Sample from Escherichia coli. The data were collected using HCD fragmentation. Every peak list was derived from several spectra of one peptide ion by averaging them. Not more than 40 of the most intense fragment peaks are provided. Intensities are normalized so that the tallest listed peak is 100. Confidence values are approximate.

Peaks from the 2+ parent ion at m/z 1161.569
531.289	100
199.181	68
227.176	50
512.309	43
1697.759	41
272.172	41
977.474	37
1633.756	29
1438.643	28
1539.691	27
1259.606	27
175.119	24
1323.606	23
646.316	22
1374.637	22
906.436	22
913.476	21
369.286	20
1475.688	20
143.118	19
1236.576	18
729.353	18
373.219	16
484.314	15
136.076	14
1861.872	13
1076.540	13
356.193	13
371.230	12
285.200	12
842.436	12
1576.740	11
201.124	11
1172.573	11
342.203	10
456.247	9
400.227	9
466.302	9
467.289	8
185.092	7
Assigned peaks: 175.119 = y1+ +R, 272.172 = y2+ +P, 373.219 = y3+ +T, 531.289 = y5+ +GT, 646.316 = y6+ +D, 906.436 = y8+ +IM[+15.9949], 977.474 = y9+ +A, 1076.540 = y10+ +V, 1236.576 = y11+ +C[+57.0215], 1323.606 = y12+ +S, 1438.643 = y13+ +N[+0.9840], 1539.691 = y14+ +T, 1697.759 = y16+ +GT, 227.176 = b2+ +II, 512.309 = b5+ +GID, 356.193 = y3-NH3+, 729.353 = y7-CH4SO+, 842.436 = y8-CH4SO+, 913.476 = y9-CH4SO+, 1172.573 = y11-CH4SO+, 1259.606 = y12-CH4SO+, 1374.637 = y13-CH4SO+, 1475.688 = y14-CH4SO+, 1576.740 = y15-CH4SO+, 1633.756 = y16-CH4SO+, 1861.872 = y18-CH4SO+, 199.181 = a2+, 484.314 = a5+, 342.203 = int(IDL)
Plausible peptides:
1) IIGIDLGTTN[+0.9840]SC[+57.0215]VAIM[+15.9949]DGTTPR, probability 99%
Molecular formula: C96H164N26O36S2
Calculated mass: 2321.1243 Da
Cleavages seen: 15 of 21
Source protein: Chaperone protein DnaK (dnaK, P0A6Y8)
Residues: 4-25
Order not shown by the fragments: G3-D5, G7-T8, I15-M16, G18-T19